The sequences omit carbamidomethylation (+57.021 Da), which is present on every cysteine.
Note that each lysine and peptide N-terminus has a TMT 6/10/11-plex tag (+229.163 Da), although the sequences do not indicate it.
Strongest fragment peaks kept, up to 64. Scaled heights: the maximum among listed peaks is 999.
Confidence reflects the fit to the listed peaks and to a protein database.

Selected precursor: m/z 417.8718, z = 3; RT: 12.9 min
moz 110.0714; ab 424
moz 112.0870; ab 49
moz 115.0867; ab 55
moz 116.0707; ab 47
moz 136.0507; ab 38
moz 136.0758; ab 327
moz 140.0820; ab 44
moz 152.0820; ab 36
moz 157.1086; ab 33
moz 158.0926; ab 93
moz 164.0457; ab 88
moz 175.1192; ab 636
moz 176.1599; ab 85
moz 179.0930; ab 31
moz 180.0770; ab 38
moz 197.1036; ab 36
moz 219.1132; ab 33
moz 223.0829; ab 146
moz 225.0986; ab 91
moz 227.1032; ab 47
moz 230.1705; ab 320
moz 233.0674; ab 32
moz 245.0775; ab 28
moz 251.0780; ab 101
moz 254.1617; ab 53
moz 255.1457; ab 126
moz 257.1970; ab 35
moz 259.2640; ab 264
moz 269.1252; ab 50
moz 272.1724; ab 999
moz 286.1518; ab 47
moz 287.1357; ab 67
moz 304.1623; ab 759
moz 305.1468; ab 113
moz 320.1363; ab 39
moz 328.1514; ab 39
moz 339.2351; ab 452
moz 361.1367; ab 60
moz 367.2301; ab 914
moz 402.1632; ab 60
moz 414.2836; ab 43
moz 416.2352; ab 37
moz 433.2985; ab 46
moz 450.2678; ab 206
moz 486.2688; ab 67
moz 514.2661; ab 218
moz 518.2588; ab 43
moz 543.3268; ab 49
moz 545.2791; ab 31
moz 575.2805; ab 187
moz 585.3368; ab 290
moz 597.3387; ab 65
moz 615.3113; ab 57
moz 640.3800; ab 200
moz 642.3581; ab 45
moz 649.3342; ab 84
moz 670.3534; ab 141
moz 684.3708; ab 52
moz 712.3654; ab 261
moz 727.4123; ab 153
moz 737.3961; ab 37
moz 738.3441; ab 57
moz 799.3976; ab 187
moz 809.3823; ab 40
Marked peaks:
- y1 +R, 175.1192
- y2 +E, 304.1623
- y4 +VN[Deamidated], 518.2588
- y5 +G, 575.2805
- y6 +Y, 738.3441
- b1 +H, 367.2301
- b2 +M[Oxidation], 514.2661
- y1-H2O, 157.1086
- y1-NH3, 158.0926
- y2-H2O, 286.1518
- y2-NH3, 287.1357
- y3-NH3, 402.1632
- b2-CH4SO, 450.2678
- b4-CH4SO, 670.3534
- a1, 339.2351
- a2, 486.2688
- a3, 649.3342
- int. N[Deamidated]E, 245.0775
- imm. H, 110.0714
- imm. R-NH3, 112.0870
- imm. Y, 136.0758
- cleaved tag, 230.1705
Call: HM[Oxidation]YGVN[Deamidated]ER (prob. 99%)
Modified residues: oxidation on M2 and deamidation on N6
Elemental formula: C50[13C]4H83N14[15N]O17S
Calculated mass: 1250.5917 Da
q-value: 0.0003
From protein: Small ribosomal subunit protein uS4 (rpsD, P21466)
Location: 59-66
Order not fixed by the main ion series: V5-N6

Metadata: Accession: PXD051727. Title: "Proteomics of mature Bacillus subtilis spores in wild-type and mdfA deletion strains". The sample was obtained from Bacillus subtilis PY79. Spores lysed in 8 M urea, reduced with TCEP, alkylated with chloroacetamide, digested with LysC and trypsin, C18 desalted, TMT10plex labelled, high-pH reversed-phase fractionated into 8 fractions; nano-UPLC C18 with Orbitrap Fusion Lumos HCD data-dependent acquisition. Recorded for this sample: strain: PY79; material: mature spores; extract: high pH reversed-phase peptide fraction; fraction: 1. The protein sample was treated with trypsin for digestion.